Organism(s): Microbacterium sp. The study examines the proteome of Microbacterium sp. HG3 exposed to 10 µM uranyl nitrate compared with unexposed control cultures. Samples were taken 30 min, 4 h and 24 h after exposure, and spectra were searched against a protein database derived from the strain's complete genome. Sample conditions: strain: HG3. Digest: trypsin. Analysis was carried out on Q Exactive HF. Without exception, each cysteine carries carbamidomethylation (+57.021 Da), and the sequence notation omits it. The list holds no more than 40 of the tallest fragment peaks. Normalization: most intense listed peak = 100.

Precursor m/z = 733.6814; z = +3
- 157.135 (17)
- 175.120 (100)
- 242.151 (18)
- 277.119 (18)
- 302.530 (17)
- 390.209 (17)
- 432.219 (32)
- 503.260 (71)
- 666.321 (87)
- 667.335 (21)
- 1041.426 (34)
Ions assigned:
* 157.14 = a2
* 175.12 = y1
* 242.15 = b3
* 277.12 = internal FE
* 432.22 = y4
* 503.26 = y5
* 666.32 = y6
* 1041.43 = y9
Top hit: ALGLADDFELIEDMYAAADR (prob. 90%)
Modified residues: none
Monoisotopic mass: 2198.0201 Da
Precursor error: +1.0 ppm
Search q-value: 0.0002
Order taken from the database: A1-G3, L4-I11, E12-M14, A17-D19